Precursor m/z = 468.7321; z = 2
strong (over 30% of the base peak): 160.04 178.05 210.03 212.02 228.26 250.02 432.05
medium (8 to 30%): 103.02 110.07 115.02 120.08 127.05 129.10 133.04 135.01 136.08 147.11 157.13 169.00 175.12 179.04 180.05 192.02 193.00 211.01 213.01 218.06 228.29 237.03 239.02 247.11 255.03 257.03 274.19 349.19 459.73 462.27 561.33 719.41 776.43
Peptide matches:
  C(cam)GGTVISSR [0.99]
Mods: carbamidomethylation on C1
Elemental formula: C36H65N13O14S
Calculated mass: 935.4495 Da
Precursor mass error: +0.2 ppm
Explained intensity: 18%
Order taken from the database: G3-T4
Assignments: [(133.04, "a1"), (175.12, "y1"), (218.06, "b2"), (349.19, "y3"), (459.73, "precursor-H2O(2+)"), (462.27, "y4"), (561.33, "y5"), (719.41, "y7"), (776.43, "y8")]

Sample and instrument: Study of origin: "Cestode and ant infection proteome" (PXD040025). Derived from Temnothorax nylanderi. Digest: trypsin. Acquisition: HCD on Q Exactive HF.